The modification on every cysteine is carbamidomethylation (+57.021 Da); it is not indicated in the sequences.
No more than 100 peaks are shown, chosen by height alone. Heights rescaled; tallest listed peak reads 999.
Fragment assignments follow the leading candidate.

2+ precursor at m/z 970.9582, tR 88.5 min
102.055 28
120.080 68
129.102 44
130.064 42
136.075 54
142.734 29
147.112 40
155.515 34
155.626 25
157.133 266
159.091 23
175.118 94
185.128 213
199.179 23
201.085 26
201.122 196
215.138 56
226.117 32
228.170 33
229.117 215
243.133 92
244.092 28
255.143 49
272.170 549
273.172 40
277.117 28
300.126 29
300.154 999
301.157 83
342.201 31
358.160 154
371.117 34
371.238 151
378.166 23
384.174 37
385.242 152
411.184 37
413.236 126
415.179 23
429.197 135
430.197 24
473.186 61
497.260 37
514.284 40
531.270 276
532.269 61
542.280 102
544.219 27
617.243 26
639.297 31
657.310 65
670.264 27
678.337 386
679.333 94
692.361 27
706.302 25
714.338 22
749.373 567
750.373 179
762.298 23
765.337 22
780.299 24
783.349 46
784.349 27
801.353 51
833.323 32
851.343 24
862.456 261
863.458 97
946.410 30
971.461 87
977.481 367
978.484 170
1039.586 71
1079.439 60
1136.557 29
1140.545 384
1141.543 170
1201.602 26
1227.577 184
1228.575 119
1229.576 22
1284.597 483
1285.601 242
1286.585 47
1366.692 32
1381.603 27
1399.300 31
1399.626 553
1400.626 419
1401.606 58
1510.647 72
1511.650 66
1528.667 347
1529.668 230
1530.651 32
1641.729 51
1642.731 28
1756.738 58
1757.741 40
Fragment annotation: Imm-E = 102.055, Imm-F = 120.080, Imm-Y = 136.075, a2 = 157.133, y1 = 175.118, b2 = 185.128, internal LD-CO = 201.122, internal LE-CO = 215.138, internal LD = 229.117, internal LE = 243.133, y2-NH3 = 255.143, y2 = 272.170, y2 iso1 = 273.172, b3 = 300.154, b3 iso1 = 301.157, internal LDL = 342.201, internal DLE = 358.160, y3 = 371.238, a4 = 385.242, b4 = 413.236, internal LEDG = 415.179, internal DLED = 473.186, a5 = 514.284, y4 = 531.270, y4 iso1 = 532.269, b5 = 542.280, b6-H2O = 639.297, b6 = 657.310, y5 = 678.337, y6 = 749.373, y6 iso1 = 750.373, b8-H2O = 783.349, b8-H2O iso1 = 784.349, b8 = 801.353, y7 = 862.456, y7 iso1 = 863.458, b9-H2O = 946.410, y8 = 977.481, y8 iso1 = 978.484, b10 = 1079.439, y9 = 1140.545, y9 iso1 = 1141.543, y10 = 1227.577, y10 iso1 = 1228.575, y10 iso2 = 1229.576, y11 = 1284.597, y11 iso1 = 1285.601, y12-H2O = 1381.603, y12 = 1399.626, y12 iso1 = 1400.626, y13-H2O = 1510.647, y13-H2O iso1 = 1511.650, y13 = 1528.667, y13 iso1 = 1529.668
Peptide: ALDLEDGSYDIAFCVPR (99%)
Monoisotopic mass: 1939.8986 Da
Explained intensity: 85%
From protein: Lipoxygenase (AXG93_4776s1140, A0A176VTJ9)
Stretches of unproven order: A1-L2

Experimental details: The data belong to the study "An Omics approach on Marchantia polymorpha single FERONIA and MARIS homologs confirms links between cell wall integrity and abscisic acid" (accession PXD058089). Sampled organism(s): Marchantia polymorpha. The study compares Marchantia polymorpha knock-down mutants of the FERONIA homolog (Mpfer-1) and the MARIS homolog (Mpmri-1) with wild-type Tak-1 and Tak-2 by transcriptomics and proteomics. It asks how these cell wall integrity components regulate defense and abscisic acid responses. The sample: run type: fraction series; material: thallus with rhizoids; pooled conditions: Tak-1, Tak-2, Mpfer-1, Mpmri-1; extract: strong cation exchange fractionation; fraction: SCX fraction 5. Cleaved with trypsin. Which instrument and fragmentation? Q Exactive Plus and HCD.